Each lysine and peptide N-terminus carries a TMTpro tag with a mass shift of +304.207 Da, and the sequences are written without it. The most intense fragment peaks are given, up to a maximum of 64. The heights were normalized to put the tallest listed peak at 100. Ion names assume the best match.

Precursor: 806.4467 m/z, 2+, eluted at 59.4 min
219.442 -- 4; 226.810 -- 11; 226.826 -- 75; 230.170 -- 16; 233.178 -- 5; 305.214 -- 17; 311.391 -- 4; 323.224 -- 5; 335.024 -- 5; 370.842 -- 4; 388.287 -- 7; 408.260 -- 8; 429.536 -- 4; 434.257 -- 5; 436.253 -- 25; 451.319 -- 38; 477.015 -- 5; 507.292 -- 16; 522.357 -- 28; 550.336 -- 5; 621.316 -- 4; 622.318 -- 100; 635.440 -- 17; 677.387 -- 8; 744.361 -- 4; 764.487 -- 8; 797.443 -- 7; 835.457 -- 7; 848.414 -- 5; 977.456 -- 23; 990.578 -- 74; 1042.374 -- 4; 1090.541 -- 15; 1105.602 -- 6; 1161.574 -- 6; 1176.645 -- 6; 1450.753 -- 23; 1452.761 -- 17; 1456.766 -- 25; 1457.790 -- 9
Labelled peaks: [(305.214, "cleaved tag"), (408.260, "a1"), (436.253, "b1"), (451.319, "y1"), (507.292, "b2"), (522.357, "y2"), (622.318, "b3"), (635.440, "y3"), (764.487, "y4"), (797.443, "precursor-H2O++"), (848.414, "b5"), (977.456, "b6"), (990.578, "y6"), (1090.541, "b7"), (1105.602, "y7"), (1161.574, "b8"), (1176.645, "y8")]
Candidates, best first:
- MADPEEIAK - 0.99
Precursor mass error: -2.9 ppm; Matched intensity: 61%; Cleavages seen: 7 of 8; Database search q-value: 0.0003; Order not fixed by the main ion series: P4-E5

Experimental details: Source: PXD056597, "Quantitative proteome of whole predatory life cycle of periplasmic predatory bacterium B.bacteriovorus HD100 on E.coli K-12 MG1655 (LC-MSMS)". The sample analysed here came from Bdellovibrio bacteriovorus HD100. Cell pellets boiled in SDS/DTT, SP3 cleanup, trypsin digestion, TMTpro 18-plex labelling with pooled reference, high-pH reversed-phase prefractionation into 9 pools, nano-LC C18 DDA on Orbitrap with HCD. Sample details: strain: HD100 and K-12 MG1655; material: cell pellet; genotype: wild type; medium: Ca/HEPES buffer. Enzymatic digestion was performed using trypsin. Instrument used: Orbitrap Fusion Lumos.